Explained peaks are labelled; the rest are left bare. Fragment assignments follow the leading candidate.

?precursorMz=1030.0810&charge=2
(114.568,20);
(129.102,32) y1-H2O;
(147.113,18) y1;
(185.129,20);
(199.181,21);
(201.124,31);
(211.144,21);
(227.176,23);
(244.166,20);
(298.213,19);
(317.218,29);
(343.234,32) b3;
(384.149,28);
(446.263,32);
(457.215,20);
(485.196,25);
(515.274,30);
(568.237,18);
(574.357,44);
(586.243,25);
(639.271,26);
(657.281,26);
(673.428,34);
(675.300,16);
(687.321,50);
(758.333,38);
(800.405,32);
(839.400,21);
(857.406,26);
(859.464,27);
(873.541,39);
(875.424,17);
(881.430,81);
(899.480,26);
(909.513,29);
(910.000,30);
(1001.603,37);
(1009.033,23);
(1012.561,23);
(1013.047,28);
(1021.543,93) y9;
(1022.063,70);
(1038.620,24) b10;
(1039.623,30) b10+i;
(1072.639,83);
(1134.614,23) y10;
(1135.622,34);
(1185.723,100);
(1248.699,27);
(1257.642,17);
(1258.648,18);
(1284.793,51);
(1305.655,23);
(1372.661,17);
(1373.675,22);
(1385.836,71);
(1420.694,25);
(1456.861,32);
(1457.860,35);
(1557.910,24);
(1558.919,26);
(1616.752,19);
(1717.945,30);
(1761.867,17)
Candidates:
- KITPGESVILPVTVFAMEK (0.60)

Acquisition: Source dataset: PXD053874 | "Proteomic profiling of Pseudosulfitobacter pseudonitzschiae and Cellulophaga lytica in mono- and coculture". Species in the dataset: Cellulophaga lytica and Pseudosulfitobacter pseudonitzschiae. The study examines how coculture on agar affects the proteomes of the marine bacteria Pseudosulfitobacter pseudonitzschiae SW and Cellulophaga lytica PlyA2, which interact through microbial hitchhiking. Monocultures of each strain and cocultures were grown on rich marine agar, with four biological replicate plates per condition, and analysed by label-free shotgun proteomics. Conditions of this sample: material: cells from agar colonies; medium: RMAR agar (1.2% agar). Proteolytic enzyme: trypsin. The mass spectrometer used was Orbitrap Exploris 480, with HCD as the fragmentation method.